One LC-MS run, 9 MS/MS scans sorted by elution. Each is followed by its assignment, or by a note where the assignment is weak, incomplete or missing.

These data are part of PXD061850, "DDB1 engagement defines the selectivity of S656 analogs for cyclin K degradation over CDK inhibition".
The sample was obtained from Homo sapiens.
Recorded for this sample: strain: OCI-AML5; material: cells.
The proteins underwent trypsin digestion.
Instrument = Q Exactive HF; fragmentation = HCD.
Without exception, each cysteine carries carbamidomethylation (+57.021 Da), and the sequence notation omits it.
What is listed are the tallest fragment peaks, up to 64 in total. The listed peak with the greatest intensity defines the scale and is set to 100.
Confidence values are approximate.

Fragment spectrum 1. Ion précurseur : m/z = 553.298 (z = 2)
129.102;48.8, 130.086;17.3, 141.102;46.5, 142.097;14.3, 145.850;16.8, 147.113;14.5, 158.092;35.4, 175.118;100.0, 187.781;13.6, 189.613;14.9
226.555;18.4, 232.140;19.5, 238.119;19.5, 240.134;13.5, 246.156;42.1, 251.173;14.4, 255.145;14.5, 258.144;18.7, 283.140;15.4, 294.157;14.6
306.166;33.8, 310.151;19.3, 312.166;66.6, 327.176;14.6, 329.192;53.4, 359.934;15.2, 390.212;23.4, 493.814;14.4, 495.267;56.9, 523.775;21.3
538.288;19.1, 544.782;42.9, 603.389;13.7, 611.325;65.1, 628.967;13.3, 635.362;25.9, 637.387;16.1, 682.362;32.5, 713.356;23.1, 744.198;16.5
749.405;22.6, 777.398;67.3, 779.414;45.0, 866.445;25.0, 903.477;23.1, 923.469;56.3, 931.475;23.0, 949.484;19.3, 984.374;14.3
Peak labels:
y1	175.118
y2	232.140
y3	329.192
y6	611.325
y6++	306.166
y7	682.362
y8	779.414
y8++	390.212
y9	866.445
y10	923.469
b3	327.176
b5	495.267
b8	777.398
b10	931.475
y1-NH3	158.092
y3-NH3	312.166
b3-NH3	310.151
a8	749.405
a10	903.477
precursor-NH3++	544.782
int(APA)	240.134
int(PAN)	283.140
Proposed sequence: [Delta:H(2)C(2)]-RGSPAPANPGR
Estimated probability: 90%
Neutral mass: 1104.581 Da

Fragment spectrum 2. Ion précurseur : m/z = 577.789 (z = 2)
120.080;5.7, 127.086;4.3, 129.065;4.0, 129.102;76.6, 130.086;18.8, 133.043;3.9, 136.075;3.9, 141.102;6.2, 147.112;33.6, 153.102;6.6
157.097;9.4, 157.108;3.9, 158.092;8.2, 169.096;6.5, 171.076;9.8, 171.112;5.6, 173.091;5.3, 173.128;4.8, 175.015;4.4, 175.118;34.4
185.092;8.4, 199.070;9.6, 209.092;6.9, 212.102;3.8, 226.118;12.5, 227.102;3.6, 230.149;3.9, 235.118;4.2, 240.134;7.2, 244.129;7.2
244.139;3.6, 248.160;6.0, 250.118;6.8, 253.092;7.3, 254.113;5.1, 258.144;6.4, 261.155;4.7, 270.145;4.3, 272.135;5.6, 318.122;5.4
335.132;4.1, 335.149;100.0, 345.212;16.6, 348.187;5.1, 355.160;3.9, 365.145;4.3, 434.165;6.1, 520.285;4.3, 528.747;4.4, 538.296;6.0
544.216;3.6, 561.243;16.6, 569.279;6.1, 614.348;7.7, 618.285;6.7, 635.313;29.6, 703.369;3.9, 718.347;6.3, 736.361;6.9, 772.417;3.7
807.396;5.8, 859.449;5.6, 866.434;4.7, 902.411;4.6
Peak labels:
y1	147.112
y2	248.160
y3	345.212
y6	614.348
y8	772.417
y9	859.449
b2	199.070
y1-H2O	129.102
y1-NH3	130.086
y2-H2O	230.149
b4-H2O	365.145
a2	171.076
precursor-NH3++	569.279
Proposed sequence: [Delta:H(2)C(2)]-DGPSSAPATPTK
Estimated probability: 85%
Also possible: anything else, 15%
Neutral mass: 1153.563 Da

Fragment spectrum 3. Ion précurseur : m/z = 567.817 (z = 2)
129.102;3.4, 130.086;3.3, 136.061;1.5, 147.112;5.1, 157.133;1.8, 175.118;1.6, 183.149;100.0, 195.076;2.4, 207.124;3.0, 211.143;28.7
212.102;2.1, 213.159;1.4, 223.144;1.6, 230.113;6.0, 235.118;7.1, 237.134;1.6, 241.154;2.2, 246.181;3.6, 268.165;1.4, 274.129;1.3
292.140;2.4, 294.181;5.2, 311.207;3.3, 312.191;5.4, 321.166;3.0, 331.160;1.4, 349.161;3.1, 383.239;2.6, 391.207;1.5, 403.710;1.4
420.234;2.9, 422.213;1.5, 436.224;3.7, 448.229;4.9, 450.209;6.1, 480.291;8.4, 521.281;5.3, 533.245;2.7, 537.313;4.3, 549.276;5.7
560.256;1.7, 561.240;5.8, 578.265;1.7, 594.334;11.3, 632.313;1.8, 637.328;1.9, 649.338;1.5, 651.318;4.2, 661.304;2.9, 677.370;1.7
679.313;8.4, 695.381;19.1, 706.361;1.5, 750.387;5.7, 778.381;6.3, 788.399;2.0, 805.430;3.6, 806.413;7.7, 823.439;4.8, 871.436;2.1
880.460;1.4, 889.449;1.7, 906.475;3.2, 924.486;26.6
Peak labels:
y1	147.112
y2	246.181
y3	383.239
y4	480.291
y5	537.313
y6	594.334
y7	695.381
y8	823.439
y9	924.486
b2	211.143
b3	312.191
b9	889.449
y1-H2O	129.102
y1-NH3	130.086
y7-H2O	677.370
y8-H2O	805.430
y8-NH3	806.413
y8-NH3++	403.710
y9-H2O	906.475
b3-H2O	294.181
b7-H2O	637.328
b9-H2O	871.436
b9-H2O++	436.224
a2	183.149
int(PH-CO)	207.124
int(GGP)	212.102
int(TQ)	230.113
int(PH)	235.118
int(HV)	237.134
int(GPH)	292.140
int(TQT)	331.160
int(GGPH)	349.161
int(GPHV)	391.207
Proposed sequence: [Delta:H(2)C(2)]-ALTQTGGPHVK
Estimated probability: 80%
Also possible: anything else, 20%
Neutral mass: 1133.619 Da

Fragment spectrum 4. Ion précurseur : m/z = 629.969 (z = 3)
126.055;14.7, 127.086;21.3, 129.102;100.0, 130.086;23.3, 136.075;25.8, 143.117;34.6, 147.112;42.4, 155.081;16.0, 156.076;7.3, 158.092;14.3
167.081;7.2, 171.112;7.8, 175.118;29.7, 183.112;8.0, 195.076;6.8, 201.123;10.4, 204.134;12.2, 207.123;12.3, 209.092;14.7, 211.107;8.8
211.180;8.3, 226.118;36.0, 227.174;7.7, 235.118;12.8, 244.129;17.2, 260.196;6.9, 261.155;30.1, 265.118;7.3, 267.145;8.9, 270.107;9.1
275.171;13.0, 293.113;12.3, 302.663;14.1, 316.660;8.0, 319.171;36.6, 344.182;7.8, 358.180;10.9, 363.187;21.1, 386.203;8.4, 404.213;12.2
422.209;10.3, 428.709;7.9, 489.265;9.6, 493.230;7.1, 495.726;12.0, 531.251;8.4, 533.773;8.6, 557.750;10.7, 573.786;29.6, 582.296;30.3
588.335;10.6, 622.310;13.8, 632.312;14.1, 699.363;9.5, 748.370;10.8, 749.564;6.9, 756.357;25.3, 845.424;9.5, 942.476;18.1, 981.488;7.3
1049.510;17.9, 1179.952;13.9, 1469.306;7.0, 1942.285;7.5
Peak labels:
y1	147.112
y2	261.155
y4	489.265
y5	588.335
y8	981.488
b2	155.081
b3	270.107
b6	632.312
b6++	316.660
y1-H2O	129.102
y1-NH3	130.086
y2-NH3	244.129
y6-H2O	699.363
b9-H2O++	495.726
a2	127.086
int(TYEV)	493.230
Y immonium	136.075
Proposed sequence: [Delta:H(2)C(2)]-AGDKPHM[Oxidation]QTYEVDLNK
Estimated probability: 90%
Neutral mass: 1886.885 Da

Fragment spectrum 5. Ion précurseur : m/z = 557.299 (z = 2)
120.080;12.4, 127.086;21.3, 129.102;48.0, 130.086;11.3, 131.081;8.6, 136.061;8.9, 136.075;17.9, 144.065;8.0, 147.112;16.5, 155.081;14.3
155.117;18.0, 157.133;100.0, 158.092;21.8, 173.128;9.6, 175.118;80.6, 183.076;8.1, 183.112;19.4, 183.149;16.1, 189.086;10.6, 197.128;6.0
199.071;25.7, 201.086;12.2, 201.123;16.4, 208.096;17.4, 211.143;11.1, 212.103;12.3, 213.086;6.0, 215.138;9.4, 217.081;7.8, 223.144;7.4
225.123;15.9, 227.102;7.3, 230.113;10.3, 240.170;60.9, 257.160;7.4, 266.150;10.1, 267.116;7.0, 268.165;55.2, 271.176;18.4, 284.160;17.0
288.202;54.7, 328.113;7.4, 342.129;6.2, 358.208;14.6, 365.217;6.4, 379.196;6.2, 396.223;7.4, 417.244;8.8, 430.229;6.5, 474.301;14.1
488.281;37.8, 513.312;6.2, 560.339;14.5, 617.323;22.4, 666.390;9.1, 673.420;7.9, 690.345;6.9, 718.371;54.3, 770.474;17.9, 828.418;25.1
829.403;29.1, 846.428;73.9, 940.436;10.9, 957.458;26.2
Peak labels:
y1	175.118
y2	288.202
y3	417.244
y4	488.281
y5	617.323
y6	718.371
y7	846.428
b2	268.165
b3	396.223
y1-NH3	158.092
y2-NH3	271.176
y7-H2O	828.418
y7-NH3	829.403
y8-NH3	957.458
b3-NH3	379.196
a2	240.170
int(EA-H2O)	183.076
int(EA)	201.086
int(QT-H2O)	212.103
int(QT)	230.113
Proposed sequence: [Delta:H(2)C(2)]-LQQTEAELR
Estimated probability: 90%
Neutral mass: 1112.583 Da

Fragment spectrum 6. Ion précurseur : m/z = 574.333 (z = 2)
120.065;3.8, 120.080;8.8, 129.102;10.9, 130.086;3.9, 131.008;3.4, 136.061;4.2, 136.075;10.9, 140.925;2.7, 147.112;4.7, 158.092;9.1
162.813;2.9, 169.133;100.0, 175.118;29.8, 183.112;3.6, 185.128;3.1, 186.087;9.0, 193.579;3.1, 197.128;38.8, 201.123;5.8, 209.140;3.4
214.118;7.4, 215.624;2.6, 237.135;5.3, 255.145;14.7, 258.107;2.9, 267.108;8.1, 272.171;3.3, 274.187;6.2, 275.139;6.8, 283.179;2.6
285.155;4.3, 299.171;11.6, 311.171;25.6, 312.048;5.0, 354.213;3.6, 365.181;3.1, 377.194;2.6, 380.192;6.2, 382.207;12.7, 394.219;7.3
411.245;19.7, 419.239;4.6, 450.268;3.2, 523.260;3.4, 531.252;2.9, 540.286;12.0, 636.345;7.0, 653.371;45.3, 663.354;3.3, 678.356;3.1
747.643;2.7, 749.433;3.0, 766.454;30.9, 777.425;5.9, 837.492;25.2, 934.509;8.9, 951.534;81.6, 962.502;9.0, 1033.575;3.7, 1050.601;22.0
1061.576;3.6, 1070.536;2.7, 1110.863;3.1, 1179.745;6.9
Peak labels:
y1	175.118
y2	274.187
y3	411.245
y4	540.286
y5	653.371
y6	766.454
y7	837.492
y8	951.534
y9	1050.601
b2	197.128
b3	311.171
b4	382.207
y1-NH3	158.092
y3-NH3	394.219
y4-NH3	523.260
y5-NH3	636.345
y6-NH3	749.433
y8-NH3	934.509
y9-NH3	1033.575
b4-NH3	365.181
a2	169.133
a3	283.179
a4	354.213
int(AI)	185.128
int(NA)	186.087
int(HV-CO)	209.140
int(VN)	214.118
int(HV)	237.135
int(EH)	267.108
int(VNA)	285.155
int(NAI)	299.171
int(IEH)	380.192
Proposed sequence: PVNAIIEHVR
Estimated probability: 99%
Neutral mass: 1146.651 Da

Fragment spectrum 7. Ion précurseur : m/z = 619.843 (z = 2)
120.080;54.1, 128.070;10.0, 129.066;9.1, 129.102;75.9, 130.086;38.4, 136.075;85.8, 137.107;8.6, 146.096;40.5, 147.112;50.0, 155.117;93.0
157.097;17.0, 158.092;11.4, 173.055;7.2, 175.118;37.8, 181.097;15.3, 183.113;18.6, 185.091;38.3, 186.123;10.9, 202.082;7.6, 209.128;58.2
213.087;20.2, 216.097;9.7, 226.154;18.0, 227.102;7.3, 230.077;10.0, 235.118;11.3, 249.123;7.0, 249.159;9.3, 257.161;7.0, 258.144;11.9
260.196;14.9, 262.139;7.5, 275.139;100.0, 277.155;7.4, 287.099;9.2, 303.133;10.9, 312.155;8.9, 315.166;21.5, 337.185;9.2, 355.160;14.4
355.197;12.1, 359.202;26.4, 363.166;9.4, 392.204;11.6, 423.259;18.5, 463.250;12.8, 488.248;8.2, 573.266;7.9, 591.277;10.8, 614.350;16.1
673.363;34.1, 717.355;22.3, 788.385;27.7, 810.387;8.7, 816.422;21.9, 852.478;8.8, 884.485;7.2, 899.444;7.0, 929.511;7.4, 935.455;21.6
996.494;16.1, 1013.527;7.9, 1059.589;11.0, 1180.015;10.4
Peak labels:
y1	147.112
y2	260.196
y3	423.259
y7	884.485
y8	1013.527
b2	226.154
b3	355.197
b6	717.355
b7	816.422
y1-H2O	129.102
y1-NH3	130.086
y8-NH3	996.494
b2-NH3	209.128
b3-H2O	337.185
int(TNV)	315.166
int(FTN)	363.166
F immonium	120.080
Y immonium	136.075
Proposed sequence: [Delta:H(2)C(2)]-AKEFTNVYIK
Estimated probability: 85%
Also possible: anything else, 15%
Neutral mass: 1237.671 Da

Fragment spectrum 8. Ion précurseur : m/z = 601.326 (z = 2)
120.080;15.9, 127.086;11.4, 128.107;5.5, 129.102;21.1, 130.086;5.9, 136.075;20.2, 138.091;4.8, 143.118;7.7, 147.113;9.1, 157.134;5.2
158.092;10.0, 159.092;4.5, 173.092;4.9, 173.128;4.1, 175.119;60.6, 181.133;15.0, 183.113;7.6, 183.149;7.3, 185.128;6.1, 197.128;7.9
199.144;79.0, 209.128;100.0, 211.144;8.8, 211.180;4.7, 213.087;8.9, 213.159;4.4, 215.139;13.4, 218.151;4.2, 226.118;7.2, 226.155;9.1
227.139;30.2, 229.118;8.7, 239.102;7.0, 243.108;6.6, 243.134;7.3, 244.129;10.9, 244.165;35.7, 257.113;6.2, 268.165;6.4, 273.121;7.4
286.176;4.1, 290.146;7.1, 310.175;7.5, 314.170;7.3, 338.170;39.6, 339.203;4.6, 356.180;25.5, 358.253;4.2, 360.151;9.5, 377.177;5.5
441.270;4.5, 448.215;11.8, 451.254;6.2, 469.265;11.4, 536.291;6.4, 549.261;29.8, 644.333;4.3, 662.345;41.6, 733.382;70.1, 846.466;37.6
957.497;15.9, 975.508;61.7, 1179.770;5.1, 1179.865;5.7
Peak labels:
y1	175.119
y2	290.146
y3	377.177
y4	448.215
y5	549.261
y6	662.345
y7	733.382
y8	846.466
y9	975.508
b2	227.139
b3	356.180
b4	469.265
y1-NH3	158.092
y2-NH3	273.121
y3-NH3	360.151
y6-H2O	644.333
y9-H2O	957.497
b2-H2O	209.128
b3-H2O	338.170
b4-H2O	451.254
a2	199.144
a4	441.270
int(LA-CO)	157.134
int(TA)	173.092
int(LA)	185.128
int(LT-H2O)	197.128
int(LT)	215.139
int(EL)	243.134
int(ALT-H2O)	268.165
int(ALT)	286.176
int(ELA)	314.170
Proposed sequence: [Delta:H(2)C(2)]-VTELALTASDR
Estimated probability: 85%
Also possible: anything else, 15%
Neutral mass: 1200.637 Da

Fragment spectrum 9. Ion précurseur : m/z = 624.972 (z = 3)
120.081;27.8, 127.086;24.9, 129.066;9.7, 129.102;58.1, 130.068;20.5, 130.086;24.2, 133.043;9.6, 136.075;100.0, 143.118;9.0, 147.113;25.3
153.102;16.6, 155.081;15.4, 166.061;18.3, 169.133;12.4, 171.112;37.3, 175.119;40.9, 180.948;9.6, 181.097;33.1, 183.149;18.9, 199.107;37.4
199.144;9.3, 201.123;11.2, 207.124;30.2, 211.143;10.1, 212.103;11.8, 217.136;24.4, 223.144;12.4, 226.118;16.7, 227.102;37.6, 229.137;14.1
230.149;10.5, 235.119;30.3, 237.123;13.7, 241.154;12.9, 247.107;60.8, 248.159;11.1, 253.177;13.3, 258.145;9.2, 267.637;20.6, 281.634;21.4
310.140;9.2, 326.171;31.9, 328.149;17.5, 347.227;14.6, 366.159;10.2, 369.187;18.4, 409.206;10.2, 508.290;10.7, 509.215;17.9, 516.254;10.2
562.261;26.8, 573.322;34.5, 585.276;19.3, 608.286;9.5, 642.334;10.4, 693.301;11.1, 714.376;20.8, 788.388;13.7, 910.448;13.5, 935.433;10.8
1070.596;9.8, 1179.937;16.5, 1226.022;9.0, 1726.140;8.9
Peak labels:
y1	147.113
y2	248.159
y3	347.227
y5	573.322
b2	199.107
b3	328.149
b5	562.261
b5++	281.634
b6	693.301
b8	935.433
y1-H2O	129.102
y1-NH3	130.086
y2-H2O	230.149
b2-H2O	181.097
b3-H2O	310.140
a2	171.112
int(PEV)	326.171
int(PHM)	366.159
int(PHMLE)	608.286
Y immonium	136.075
Proposed sequence: [Delta:H(2)C(2)]-ATEPHMLETYTPEVTK
Estimated probability: 90%
Neutral mass: 1871.894 Da